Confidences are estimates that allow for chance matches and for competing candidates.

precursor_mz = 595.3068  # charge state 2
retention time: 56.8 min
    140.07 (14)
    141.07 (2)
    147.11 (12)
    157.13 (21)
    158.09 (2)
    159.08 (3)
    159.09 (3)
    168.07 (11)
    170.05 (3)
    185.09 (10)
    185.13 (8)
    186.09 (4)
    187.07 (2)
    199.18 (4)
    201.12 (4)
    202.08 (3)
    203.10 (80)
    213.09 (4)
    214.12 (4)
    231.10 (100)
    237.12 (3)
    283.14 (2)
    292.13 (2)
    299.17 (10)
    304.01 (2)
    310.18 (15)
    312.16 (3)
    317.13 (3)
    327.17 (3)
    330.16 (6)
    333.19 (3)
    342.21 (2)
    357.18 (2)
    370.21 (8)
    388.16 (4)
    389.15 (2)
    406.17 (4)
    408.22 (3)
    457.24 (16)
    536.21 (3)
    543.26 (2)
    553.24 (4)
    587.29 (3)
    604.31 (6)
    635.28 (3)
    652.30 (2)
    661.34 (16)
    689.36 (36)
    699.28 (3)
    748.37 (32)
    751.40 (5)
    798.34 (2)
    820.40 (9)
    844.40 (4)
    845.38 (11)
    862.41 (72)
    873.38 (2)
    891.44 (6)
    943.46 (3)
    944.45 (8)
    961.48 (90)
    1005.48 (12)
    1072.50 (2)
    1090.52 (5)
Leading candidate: AINAMPTSAWK
Conf.: very strong, 99%
Other possibilities: -
Mods: none | Monoisotopic mass: 1188.5961 Da | Intensity explained: 18% | Bond coverage: 6 of 10 | Residues the ladder does not order: A1-I2, P6-A9
Fragment ions:
  689.36 y6
  157.13 a2
  1005.48 y9
  147.11 y1
  299.17 b3
  820.40 y7
  185.13 b2
  370.21 b4
  891.44 y8
  159.09 imm(W)
  333.19 y2
  342.21 a4

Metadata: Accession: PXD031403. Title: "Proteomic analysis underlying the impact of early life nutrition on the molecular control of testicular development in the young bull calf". The biological source of the sample is Bos taurus. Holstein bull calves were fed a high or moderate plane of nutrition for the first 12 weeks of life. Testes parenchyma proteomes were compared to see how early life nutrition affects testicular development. Recorded for this sample: material: testes parenchyma. Proteins were subjected to digestion with trypsin. Tandem mass spectra were obtained on Q Exactive by means of HCD fragmentation.